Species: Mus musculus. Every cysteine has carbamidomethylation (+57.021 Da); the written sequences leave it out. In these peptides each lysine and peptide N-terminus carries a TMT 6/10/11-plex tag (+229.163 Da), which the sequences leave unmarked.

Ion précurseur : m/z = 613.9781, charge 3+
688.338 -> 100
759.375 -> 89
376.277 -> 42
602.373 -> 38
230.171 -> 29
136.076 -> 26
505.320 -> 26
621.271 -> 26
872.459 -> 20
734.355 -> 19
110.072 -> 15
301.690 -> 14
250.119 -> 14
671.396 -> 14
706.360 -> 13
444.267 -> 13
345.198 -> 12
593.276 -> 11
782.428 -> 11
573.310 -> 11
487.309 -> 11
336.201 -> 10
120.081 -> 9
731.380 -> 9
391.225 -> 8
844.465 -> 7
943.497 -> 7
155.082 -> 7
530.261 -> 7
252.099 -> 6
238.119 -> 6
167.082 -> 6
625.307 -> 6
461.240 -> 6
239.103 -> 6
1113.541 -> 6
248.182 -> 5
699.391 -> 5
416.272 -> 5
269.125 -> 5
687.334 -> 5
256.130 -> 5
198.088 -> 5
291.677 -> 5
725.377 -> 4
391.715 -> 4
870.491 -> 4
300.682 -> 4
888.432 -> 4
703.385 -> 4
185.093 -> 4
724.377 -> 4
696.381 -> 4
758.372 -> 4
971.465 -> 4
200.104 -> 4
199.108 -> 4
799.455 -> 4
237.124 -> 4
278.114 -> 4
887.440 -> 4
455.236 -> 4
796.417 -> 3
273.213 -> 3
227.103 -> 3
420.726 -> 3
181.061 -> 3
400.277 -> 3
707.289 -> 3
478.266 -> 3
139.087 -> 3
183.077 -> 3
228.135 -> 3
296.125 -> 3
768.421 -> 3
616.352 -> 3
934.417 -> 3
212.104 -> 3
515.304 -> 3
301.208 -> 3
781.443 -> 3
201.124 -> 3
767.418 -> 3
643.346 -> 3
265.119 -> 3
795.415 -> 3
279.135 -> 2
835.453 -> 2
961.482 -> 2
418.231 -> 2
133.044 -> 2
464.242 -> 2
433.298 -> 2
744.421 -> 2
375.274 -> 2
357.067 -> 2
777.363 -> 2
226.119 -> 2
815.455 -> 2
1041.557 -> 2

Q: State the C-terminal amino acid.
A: It is lysine (K).

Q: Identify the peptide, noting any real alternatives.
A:
  DVQ[Deamidated]DAIAQS[Phospho]PEK, secure

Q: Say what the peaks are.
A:
199.108 internal-PE-CO
200.104 internal-AQ
227.103 internal-PE
230.171 cleaved tag
301.690 y3^2
336.201 y4-H3PO4^2
345.198 b1
376.277 y1
416.272 a2
444.267 b2
487.309 y2-H2O
505.320 y2
573.310 b3
602.373 y3
625.307 y9-H2O^2
671.396 y4-H3PO4
688.338 b4
731.380 a5
759.375 b5
799.455 y5-H3PO4
844.465 a6
870.491 y6-H3PO4
872.459 b6
943.497 b7

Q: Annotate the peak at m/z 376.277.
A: m/z 376.277 = y1; the last residue (K), charge 1+.

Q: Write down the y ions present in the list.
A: y1, y2 and y3.

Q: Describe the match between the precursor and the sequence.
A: m/z (calc) = 613.9762; error = +3.0 ppm.